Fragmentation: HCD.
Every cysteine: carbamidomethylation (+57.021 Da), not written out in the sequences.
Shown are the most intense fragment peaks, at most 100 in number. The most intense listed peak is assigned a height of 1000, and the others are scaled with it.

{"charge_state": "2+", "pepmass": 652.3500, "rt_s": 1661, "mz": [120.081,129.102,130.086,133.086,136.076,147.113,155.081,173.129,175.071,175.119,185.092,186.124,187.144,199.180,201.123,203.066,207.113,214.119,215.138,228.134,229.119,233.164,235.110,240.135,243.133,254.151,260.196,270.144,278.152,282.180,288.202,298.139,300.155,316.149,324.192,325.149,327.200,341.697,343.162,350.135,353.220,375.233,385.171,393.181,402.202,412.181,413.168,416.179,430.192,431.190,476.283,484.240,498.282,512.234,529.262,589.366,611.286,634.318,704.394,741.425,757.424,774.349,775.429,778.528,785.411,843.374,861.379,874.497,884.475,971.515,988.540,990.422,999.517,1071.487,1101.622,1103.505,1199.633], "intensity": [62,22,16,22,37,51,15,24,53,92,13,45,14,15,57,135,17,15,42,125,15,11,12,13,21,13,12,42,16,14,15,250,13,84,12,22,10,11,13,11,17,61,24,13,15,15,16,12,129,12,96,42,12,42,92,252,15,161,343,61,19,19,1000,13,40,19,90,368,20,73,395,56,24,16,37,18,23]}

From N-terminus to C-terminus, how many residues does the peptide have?
Residue count: 12.

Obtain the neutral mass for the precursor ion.
Taking the proton mass 1.00728 off the m/z and then multiplying by 2 gives 1302.685 Da.

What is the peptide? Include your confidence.
DSLNVADLTSLR 99%

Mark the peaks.
173.129: internal-SL-CO; 175.071: a2; 175.119: y1; 186.124: internal-NV-CO; 187.144: internal-LT-CO; 201.123: internal-SL; 203.066: b2; 214.119: internal-NV; 215.138: internal-LT; 228.134: internal-LN; 229.119: internal-DL; 288.202: y2; 298.139: b3-H2O; 300.155: internal-ADL; 316.149: b3; 327.200: internal-LNV; 375.233: y3; 412.181: b4-H2O; 413.168: b4-NH3; 430.192: b4; 476.283: y4; 512.234: b5-NH3; 529.262: b5; 589.366: y5; 704.394: y6; 757.424: y7-H2O; 775.429: y7; 874.497: y8; 971.515: y9-NH3; 988.540: y9; 1101.622: y10

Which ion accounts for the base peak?
At m/z 775.429: y7, corresponding to the last 7 residues (ADLTSLR), charge 1+.

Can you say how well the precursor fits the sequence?
That is an error of +5.8 ppm, since the calculated m/z is 652.3462.

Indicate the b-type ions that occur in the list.
b2, b3, b4 and b5.

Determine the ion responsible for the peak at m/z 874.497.
m/z 874.497 corresponds to y8, i.e. the last 8 residues (VADLTSLR), charge 1+.